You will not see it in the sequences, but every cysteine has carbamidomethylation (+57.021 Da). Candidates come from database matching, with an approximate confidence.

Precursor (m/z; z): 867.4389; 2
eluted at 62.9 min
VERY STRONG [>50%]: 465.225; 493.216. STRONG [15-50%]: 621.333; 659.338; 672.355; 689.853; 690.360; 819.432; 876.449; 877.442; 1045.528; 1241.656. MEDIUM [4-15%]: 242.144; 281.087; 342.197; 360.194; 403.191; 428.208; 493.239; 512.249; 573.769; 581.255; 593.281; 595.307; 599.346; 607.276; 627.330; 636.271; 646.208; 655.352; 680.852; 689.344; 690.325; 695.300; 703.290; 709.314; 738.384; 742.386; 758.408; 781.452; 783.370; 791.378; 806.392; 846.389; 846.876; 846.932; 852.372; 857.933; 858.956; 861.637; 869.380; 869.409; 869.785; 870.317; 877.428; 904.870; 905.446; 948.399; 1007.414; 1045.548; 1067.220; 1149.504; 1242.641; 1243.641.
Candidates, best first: {"[-17.0265]-QMLHPVTWVELGGGAR": "probable, 90%"}
Formula: C78H120N22O21S; Calculated monoisotopic mass: 1732.8719 Da; Mass error: -5.0 ppm; Share of listed intensity explained: 37%; Bonds covered: 6 of 15; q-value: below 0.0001; Neutral mass: 1732.863 Da; Residues whose order the peaks leave open: Q1-L3, P5-V6, T7-W8, E10-G12, G13-R16
Interpreted peaks: 342.197 int(VEL), 360.194 y4, 465.225 a4, 493.216 b4, 621.333 y12 2+, 659.338 y7, 680.852 y13-H2O 2+, 689.344 b6, 689.853 y13 2+, 690.360 y13 2+ M+1, 758.408 y8, 1045.548 y10, 1241.656 y12

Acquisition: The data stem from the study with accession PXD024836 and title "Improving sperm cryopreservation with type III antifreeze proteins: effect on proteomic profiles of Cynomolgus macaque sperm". The study asks how antifreeze protein III (AFP III) protects cynomolgus macaque sperm during cryopreservation. Sperm proteomes of three groups were compared: fresh sperm, sperm frozen-thawed without AFP III, and sperm frozen-thawed with 0.1 µg/ml AFP III. Sample conditions: organism: Macaca fascicularis; material: sperm. The protease used was trypsin. Instrument: timsTOF Pro.